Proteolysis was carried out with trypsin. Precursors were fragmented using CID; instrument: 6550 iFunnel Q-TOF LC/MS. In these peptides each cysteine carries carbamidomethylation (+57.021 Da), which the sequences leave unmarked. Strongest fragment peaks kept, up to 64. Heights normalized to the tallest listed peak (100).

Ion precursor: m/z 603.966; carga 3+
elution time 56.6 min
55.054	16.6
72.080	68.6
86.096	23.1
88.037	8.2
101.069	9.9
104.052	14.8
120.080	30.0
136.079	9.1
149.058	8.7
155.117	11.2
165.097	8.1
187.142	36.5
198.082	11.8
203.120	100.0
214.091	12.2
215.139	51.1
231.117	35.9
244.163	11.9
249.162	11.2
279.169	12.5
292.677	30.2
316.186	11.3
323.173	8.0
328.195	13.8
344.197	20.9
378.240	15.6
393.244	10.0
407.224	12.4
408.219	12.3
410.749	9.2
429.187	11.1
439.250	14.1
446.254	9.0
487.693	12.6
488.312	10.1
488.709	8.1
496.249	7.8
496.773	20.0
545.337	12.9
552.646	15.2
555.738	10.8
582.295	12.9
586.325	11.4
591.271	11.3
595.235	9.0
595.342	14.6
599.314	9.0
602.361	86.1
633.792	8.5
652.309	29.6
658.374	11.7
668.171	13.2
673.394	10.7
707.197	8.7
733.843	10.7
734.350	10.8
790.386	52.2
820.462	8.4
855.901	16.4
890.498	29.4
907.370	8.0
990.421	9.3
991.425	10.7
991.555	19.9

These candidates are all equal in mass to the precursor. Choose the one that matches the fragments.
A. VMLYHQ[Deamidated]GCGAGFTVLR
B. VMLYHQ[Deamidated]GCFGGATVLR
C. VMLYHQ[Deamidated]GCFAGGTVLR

C

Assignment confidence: 95%
Ions assigned: 203.120 -> a2; 602.361 -> y6; 72.080 -> imm V; 790.386 -> y14++; 231.117 -> b2; 292.677 -> y6-H2O++; 120.080 -> imm F; 652.309 -> y12++; 86.096 -> imm L/I; 344.197 -> b3; 855.901 -> y15++; 104.052 -> imm M; 328.195 -> y7-H2O++; 545.337 -> y5; 734.350 -> y13++ 13C; 733.843 -> y13++; 673.394 -> y7; 991.425 -> b8 13C; 488.312 -> y4; 990.421 -> b8; 820.462 -> y8